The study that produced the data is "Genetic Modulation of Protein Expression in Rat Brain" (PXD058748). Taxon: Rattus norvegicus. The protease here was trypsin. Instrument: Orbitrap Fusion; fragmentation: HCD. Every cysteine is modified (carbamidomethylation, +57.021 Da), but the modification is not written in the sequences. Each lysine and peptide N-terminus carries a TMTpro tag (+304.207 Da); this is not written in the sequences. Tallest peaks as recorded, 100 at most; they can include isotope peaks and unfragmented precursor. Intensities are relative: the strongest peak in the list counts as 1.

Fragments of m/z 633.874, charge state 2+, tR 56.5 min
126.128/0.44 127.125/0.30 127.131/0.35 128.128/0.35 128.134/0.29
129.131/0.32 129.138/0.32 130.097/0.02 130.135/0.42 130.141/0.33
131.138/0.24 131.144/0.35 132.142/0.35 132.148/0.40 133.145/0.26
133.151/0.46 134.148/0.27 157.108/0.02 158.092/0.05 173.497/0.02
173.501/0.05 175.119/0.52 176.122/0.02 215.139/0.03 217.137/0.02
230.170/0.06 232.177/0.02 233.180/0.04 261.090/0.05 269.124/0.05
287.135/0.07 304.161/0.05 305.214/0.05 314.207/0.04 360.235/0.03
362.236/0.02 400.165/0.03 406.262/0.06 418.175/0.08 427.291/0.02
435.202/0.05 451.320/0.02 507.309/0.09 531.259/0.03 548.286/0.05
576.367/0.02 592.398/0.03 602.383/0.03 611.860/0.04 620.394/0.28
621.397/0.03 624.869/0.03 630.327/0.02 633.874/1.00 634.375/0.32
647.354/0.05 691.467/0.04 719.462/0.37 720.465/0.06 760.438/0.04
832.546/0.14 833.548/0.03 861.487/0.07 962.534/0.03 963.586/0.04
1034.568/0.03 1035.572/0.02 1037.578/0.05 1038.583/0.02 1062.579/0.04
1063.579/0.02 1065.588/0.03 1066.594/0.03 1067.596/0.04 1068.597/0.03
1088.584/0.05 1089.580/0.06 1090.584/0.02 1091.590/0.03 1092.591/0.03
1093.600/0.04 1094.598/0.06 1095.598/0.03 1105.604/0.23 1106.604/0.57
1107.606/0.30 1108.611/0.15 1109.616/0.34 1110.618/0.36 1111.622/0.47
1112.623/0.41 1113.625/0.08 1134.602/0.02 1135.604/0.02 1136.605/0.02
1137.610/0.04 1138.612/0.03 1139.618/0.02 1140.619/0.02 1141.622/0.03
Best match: TTLVIMER 0.99
Elemental formula: C49[13C]7H100N12[15N]2O16S; Bond coverage: 7 of 7; Protein: Importin subunit beta-1 (Kpnb1, P52296); Residues: 549-556; Observed mass: 1265.733 Da; Order not fixed by the main ion series: none
Annotation:
126.13: reporter ion
127.13: reporter ion
127.13: reporter ion
128.13: reporter ion
128.13: reporter ion
129.13: reporter ion
129.14: reporter ion
130.14: reporter ion
130.14: reporter ion
131.14: reporter ion
131.14: reporter ion
132.14: reporter ion
132.15: reporter ion
133.15: reporter ion
133.15: reporter ion
134.15: reporter ion
157.11: y1-H2O+
158.09: y1-NH3+
175.12: y1+
176.12: y1+ isotope
287.14: y2-NH3+
304.16: y2+
305.21: whole tag
314.21: internal TLV
406.26: b1+
418.18: y3-NH3+
427.29: internal TLVI
435.20: y3+
507.31: b2+
531.26: y4-NH3+
548.29: y4+
592.40: a3+
602.38: b3-H2O+
620.39: b3+
621.40: b3+ isotope
624.87: precursor-H2O++
630.33: y5-NH3+
633.87: precursor++
634.38: precursor++ isotope
647.35: y5+
691.47: a4+
719.46: b4+
720.47: b4+ isotope
760.44: y6+
832.55: b5+
833.55: b5+ isotope
861.49: y7+
963.59: b6+